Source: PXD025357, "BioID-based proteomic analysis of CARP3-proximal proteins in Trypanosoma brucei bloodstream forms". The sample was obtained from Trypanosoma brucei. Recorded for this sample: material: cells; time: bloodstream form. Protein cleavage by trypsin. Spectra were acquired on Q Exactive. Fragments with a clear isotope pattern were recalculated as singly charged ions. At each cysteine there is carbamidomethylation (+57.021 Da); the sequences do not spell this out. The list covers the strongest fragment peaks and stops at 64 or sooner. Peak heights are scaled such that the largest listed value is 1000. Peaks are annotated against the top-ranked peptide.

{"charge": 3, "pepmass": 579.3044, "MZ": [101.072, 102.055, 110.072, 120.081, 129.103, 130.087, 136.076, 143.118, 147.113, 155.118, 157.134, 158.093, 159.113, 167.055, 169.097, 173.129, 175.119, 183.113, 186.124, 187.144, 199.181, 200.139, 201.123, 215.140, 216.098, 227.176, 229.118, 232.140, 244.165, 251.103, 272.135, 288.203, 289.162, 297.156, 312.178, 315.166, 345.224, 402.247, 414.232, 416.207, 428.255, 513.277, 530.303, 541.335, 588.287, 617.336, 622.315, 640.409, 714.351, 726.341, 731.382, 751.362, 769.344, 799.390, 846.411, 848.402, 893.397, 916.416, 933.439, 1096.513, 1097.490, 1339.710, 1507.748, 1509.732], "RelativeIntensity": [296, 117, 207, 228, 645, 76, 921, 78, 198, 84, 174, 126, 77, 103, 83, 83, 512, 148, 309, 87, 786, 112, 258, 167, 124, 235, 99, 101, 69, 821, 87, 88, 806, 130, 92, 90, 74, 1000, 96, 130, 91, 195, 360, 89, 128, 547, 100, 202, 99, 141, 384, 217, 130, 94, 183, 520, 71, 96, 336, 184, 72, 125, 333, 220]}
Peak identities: 175.12 = y1 +R | 232.14 = y2 +G | 289.16 = y3 +G | 402.25 = y4 +L | 530.30 = y5 +Q | 617.34 = y6 +S | 731.38 = y7 +N | 846.41 = y8 +D | 933.44 = y9 +S | 1096.51 = y10 +Y | 1509.73 = y14 | 227.18 = b2 +LL | 541.34 = b5 +GKE | 640.41 = b6 +V | 158.09 = y1-NH3 | 272.14 = y3-NH3 | 513.28 = y5-NH3 | 714.35 = y7-NH3 | 916.42 = y9-NH3 | 199.18 = a2 | 186.12 = internal-GK | 201.12 = internal-EV-CO | 216.10 = internal-SQ | 229.12 = internal-EV | 251.10 = internal-YS | 297.16 = internal-GKE-H2O | 315.17 = internal-GKE | 414.23 = internal-GKEV | 101.07 = Imm-Q | 102.06 = Imm-E | 136.08 = Imm-Y
Match: LLGKEVYSDNSQLGGR
Probability correct: 0.99
Calculated mass: 1734.8901 Da; Error: +0.8 ppm; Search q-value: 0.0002; Source protein: Acetyl-CoA carboxylase, putative (Tb08.10K10.720, Q57YR7); Protein positions: 1710-1725; Taxon: Trypanosoma brucei; Neutral mass: 1734.891 Da